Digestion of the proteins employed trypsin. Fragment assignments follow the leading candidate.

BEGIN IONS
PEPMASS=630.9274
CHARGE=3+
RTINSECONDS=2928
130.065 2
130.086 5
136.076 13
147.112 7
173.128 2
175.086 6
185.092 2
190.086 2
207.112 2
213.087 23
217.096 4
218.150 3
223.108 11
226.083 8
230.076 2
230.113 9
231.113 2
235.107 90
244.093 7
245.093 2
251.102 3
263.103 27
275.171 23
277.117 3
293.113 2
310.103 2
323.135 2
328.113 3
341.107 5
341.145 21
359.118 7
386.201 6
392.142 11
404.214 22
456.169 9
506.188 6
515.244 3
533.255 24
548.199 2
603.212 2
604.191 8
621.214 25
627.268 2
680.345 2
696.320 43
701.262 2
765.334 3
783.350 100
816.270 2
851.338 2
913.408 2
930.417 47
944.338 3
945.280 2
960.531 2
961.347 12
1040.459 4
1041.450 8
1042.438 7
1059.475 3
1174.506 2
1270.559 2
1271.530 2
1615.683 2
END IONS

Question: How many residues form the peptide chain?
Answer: Number of residues: 16.

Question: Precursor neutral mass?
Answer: 1889.760 Da = 3 × (m/z − 1.00728).

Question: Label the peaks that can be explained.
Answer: 130.086 y1-NH3+; 136.076 Y immonium; 147.112 y1+; 185.092 internal DP-CO; 213.087 internal DP; 218.150 y2+; 223.108 internal SY-CO; 226.083 internal EN-H2O; 230.076 internal ND; 235.107 a2+; 244.093 internal EN; 245.093 b2-H2O+; 251.102 internal SY; 263.103 b2+; 275.171 y3+; 277.117 internal FE; 293.113 internal YE; 328.113 internal DPD; 341.107 internal END-H2O; 341.145 internal PDQ; 359.118 internal END; 386.201 y4-H2O+; 392.142 b3+; 404.214 y4+; 456.169 internal ENDP; 506.188 b4+; 515.244 y5-H2O+; 533.255 y5+; 604.191 b5-NH3+; 621.214 b5+; 627.268 y11-NH3++; 696.320 y6+; 765.334 y7-H2O+; 783.350 y7+; 816.270 b7-NH3+; 930.417 y8+; 961.347 b8+; 1040.459 y9-H2O+; 1041.450 y9-NH3+; 1270.559 y11+

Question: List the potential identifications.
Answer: DFENDPDQFSYEEGAK, almost certain

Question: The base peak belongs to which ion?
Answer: The ion y7+ gives the peak at m/z 783.350; it corresponds to the last 7 residues (SYEEGAK), charge 1+.

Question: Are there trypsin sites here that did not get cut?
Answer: The peptide contains none.